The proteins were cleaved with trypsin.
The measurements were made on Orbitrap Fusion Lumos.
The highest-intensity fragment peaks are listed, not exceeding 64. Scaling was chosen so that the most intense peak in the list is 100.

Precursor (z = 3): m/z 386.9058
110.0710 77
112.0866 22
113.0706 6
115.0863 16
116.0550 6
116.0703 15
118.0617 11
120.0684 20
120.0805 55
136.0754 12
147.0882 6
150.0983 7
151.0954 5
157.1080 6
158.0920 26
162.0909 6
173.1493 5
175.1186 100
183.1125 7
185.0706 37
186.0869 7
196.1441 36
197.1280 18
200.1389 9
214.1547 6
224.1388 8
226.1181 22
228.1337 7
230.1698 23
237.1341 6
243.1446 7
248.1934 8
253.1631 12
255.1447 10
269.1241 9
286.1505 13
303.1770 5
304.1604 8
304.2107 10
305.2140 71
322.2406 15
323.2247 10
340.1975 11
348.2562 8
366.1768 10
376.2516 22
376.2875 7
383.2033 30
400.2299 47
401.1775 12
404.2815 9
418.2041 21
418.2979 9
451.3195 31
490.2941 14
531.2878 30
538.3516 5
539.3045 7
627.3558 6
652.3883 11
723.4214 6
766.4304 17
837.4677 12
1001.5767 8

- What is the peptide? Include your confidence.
  #1 [TMTpro]-ANLRPQR	confident

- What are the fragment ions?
  y(1) at 175.1186 | intact tag at 305.2140 | y(3) at 400.2299 | y(3)-NH3 at 383.2033 | y(1)-NH3 at 158.0920 | Imm-R-NH3 at 112.0866 | b(1) at 376.2516 | y(6)-NH3 at 766.4304 | b(2) at 490.2941 | y(2)-NH3 at 286.1505 | y(5)-NH3 at 652.3883 | a(1) at 348.2562 | y(4)-NH3 at 539.3045 | y(1)-H2O at 157.1080 | y(2) at 303.1770

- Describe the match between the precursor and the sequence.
  Calculated m/z: 386.9057; error: +0.2 ppm.